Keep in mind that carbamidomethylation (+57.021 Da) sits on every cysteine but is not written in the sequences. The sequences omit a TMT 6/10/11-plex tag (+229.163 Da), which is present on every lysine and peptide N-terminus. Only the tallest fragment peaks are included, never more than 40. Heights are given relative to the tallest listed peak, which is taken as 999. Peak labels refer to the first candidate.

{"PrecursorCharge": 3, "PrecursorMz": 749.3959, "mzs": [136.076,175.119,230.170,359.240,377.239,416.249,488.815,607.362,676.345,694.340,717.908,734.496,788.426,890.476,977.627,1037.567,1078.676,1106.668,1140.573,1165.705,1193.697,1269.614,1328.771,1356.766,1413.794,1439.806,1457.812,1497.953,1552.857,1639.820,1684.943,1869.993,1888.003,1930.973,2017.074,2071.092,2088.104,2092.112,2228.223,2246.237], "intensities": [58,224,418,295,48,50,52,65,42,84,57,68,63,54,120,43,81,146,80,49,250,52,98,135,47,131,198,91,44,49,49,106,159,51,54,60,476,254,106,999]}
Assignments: 136.076 -> imm(Y) | 230.170 -> intact tag | 416.249 -> b1 | 607.362 -> y4 | 694.340 -> b3 | 1193.697 -> y7 | 1639.820 -> b9
Sequences that fit: {"WYDLMDNKDKGSS": 0.90}
Modifications: only the fixed ones
Elemental formula: C91[13C]12H159N20[15N]3O30S
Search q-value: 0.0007
Source protein: Extended synaptotagmin-1 (ESYT1, Q9BSJ8)
Organism: Homo sapiens
Precursor neutral mass: 2245.166 Da

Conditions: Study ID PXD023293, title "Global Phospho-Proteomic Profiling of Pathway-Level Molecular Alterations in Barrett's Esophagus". Organism of origin: Homo sapiens. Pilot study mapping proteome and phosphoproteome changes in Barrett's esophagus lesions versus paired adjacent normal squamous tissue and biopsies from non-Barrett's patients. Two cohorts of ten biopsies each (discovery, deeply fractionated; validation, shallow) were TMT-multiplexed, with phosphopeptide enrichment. Sample conditions: material: esophageal biopsy; multiplexed: Barrett's esophagus, paired adjacent normal and non-Barrett's control biopsies. Cleaved with trypsin. The experiment used Q Exactive HF-X as its mass spectrometer. Fragment m/z values are singly charged equivalents where a charge could be assigned, and as recorded otherwise.